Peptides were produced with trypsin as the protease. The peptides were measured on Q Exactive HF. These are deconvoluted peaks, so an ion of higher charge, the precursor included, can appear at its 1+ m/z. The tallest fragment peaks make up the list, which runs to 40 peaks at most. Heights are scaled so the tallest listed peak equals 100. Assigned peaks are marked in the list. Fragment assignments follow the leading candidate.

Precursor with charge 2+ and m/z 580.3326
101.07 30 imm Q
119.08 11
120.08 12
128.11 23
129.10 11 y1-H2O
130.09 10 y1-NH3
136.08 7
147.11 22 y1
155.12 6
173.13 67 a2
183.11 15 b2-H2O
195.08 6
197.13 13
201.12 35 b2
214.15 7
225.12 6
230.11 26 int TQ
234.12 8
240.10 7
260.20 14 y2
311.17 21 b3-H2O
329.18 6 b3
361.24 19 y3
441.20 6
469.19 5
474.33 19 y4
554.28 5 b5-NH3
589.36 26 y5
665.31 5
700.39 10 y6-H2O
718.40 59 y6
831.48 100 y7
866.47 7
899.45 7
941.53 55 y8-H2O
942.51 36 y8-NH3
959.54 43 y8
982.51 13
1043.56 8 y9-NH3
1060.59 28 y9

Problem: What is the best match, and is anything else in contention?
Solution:
* VTQLEDLTLK (firm, 99%)

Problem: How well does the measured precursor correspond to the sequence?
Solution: Expected m/z 580.3321; deviation +0.9 ppm.